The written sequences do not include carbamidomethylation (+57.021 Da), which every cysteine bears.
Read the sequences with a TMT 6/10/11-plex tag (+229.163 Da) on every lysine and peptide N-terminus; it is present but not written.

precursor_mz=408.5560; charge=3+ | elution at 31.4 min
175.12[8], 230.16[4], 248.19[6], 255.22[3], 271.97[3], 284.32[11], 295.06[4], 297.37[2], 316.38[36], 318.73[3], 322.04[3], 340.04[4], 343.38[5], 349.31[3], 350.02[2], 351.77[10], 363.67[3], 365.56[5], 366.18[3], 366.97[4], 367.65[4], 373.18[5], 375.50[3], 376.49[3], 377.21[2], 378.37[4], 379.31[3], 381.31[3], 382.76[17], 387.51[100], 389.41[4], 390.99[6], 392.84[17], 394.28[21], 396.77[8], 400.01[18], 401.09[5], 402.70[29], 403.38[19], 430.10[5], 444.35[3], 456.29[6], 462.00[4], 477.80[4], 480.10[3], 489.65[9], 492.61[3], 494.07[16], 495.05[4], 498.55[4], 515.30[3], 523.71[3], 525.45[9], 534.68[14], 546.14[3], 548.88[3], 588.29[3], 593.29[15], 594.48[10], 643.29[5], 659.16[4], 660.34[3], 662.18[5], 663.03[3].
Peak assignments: [(175.12, "y1"), (316.38, "y5 2+"), (394.28, "b5 2+"), (402.70, "parent-H2O 3+"), (456.29, "b2"), (494.07, "y4"), (495.05, "y4 M+1"), (525.45, "b7 2+"), (593.29, "b3")]
Best candidate: LIHHGM[+15.9949]DR, probable, 95%
Formula: C49[13C]4H87N16[15N]O14S; Error: +1.5 ppm; Share of listed intensity explained: 26%; Cleavages seen: 5 of 7; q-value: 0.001; Source protein: T-complex protein 1 subunit eta (PAPYR_10108, A0ABQ8U6R9); Protein positions: 26-33; Protein's organism: Paratrimastix pyriformis; Measured neutral mass: 1222.646 Da

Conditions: The sample under study is from Paratrimastix pyriformis. Recorded for this sample: material: cells; tmt channels: differential centrifugation subcellular fractions (LOPIT). The peptides result from digestion with trypsin. Instrument and fragmentation method: Orbitrap Fusion, CID. Fragments were measured at unit resolution, so match them within 0.5 m/z.